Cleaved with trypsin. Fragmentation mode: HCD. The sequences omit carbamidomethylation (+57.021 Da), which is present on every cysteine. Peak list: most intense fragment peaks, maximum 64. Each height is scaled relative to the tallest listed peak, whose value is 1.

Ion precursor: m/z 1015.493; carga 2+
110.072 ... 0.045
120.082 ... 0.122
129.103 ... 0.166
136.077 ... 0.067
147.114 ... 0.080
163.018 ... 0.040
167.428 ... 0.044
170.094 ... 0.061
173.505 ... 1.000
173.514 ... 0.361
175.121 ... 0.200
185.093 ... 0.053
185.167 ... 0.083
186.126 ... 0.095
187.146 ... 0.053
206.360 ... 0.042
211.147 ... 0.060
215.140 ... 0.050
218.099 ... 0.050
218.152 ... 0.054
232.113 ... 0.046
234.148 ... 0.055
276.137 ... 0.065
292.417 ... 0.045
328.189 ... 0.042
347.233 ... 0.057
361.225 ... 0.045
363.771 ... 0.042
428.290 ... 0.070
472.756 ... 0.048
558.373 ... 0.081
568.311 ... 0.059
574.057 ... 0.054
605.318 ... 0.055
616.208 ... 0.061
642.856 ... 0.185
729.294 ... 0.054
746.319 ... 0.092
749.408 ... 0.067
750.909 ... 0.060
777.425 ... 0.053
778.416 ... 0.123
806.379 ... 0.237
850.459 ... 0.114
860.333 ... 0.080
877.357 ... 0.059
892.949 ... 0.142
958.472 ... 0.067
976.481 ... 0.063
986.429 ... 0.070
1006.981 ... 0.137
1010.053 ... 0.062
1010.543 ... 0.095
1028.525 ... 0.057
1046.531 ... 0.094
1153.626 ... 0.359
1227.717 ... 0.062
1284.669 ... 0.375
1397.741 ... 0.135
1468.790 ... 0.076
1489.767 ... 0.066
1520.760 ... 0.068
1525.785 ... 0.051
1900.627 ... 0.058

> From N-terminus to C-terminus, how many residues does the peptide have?
Peptide length = 19 residues.

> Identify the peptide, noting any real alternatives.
{"NMGGDSAIMHPSQMVISVR": "secure, 98%"}

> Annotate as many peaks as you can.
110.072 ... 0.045 [H immonium]
120.082 ... 0.122 [unassigned]
129.103 ... 0.166 [unassigned]
136.077 ... 0.067 [unassigned]
147.114 ... 0.080 [unassigned]
163.018 ... 0.040 [unassigned]
167.428 ... 0.044 [unassigned]
170.094 ... 0.061 [unassigned]
173.505 ... 1.000 [unassigned]
173.514 ... 0.361 [unassigned]
175.121 ... 0.200 [y(1)]
185.093 ... 0.053 [unassigned]
185.167 ... 0.083 [unassigned]
186.126 ... 0.095 [unassigned]
187.146 ... 0.053 [unassigned]
206.360 ... 0.042 [unassigned]
211.147 ... 0.060 [unassigned]
215.140 ... 0.050 [unassigned]
218.099 ... 0.050 [a(2)]
218.152 ... 0.054 [unassigned]
232.113 ... 0.046 [unassigned]
234.148 ... 0.055 [unassigned]
276.137 ... 0.065 [unassigned]
292.417 ... 0.045 [unassigned]
328.189 ... 0.042 [unassigned]
347.233 ... 0.057 [unassigned]
361.225 ... 0.045 [y(3)]
363.771 ... 0.042 [unassigned]
428.290 ... 0.070 [unassigned]
472.756 ... 0.048 [unassigned]
558.373 ... 0.081 [unassigned]
568.311 ... 0.059 [y(10)-H2O++]
574.057 ... 0.054 [unassigned]
605.318 ... 0.055 [unassigned]
616.208 ... 0.061 [b(7)-NH3]
642.856 ... 0.185 [unassigned]
729.294 ... 0.054 [unassigned]
746.319 ... 0.092 [b(8)]
749.408 ... 0.067 [unassigned]
750.909 ... 0.060 [unassigned]
777.425 ... 0.053 [unassigned]
778.416 ... 0.123 [y(14)++]
806.379 ... 0.237 [unassigned]
850.459 ... 0.114 [unassigned]
860.333 ... 0.080 [b(9)-NH3]
877.357 ... 0.059 [b(9)]
892.949 ... 0.142 [y(17)++]
958.472 ... 0.067 [y(18)++]
976.481 ... 0.063 [unassigned]
986.429 ... 0.070 [unassigned]
1006.981 ... 0.137 [precursor-NH3++]
1010.053 ... 0.062 [unassigned]
1010.543 ... 0.095 [unassigned]
1028.525 ... 0.057 [unassigned]
1046.531 ... 0.094 [unassigned]
1153.626 ... 0.359 [y(10)]
1227.717 ... 0.062 [unassigned]
1284.669 ... 0.375 [y(11)]
1397.741 ... 0.135 [y(12)]
1468.790 ... 0.076 [y(13)]
1489.767 ... 0.066 [unassigned]
1520.760 ... 0.068 [unassigned]
1525.785 ... 0.051 [unassigned]
1900.627 ... 0.058 [unassigned]

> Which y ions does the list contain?
y1, y3, y10, y11, y12, y13, y14, y17 and y18.

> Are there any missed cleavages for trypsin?
Zero.